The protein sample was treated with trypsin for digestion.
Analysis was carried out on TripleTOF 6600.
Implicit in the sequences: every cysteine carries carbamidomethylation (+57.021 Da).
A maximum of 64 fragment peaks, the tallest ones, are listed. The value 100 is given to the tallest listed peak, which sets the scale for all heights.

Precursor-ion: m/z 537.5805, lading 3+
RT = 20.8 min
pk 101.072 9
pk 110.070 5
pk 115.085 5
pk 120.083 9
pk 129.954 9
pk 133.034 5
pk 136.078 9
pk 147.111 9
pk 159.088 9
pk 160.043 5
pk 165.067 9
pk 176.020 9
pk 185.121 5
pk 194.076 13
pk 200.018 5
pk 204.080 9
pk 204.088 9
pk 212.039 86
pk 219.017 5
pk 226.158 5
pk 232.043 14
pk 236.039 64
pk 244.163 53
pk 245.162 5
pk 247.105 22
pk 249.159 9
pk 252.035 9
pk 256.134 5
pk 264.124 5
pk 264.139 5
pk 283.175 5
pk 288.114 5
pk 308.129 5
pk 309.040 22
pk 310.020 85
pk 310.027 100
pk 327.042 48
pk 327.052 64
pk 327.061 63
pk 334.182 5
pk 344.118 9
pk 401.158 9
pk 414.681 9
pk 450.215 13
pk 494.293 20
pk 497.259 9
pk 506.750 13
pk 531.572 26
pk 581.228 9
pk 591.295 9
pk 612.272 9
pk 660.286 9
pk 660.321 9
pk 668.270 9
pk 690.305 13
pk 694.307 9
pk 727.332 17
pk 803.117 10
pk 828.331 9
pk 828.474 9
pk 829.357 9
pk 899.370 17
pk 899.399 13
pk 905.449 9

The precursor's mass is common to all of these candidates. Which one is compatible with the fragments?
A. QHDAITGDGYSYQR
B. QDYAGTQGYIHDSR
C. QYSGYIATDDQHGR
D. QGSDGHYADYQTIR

The answer is C. Count of matched b and y ions: 0 for A, 0 for B, 10 for C and 1 for D.

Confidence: secure, 99%
Labelled peaks:
| m/z | ion |
|---|---|
| 497.259 | y4+ |
| 612.272 | y5+ |
| 727.332 | y6+ |
| 828.331 | y7+ |
| 414.681 | y7++ |
| 899.399 | y8+ |
| 450.215 | y8++ |
| 506.750 | y9++ |
| 660.286 | y12++ |
| 690.305 | b12++ |
| 581.228 | b5-H2O+ |
| 694.307 | b6-H2O+ |
| 101.072 | a1+ |
| 264.139 | a2+ |
| 531.572 | parent-H2O+++ |
| 110.070 | imm H |
| 136.078 | imm Y |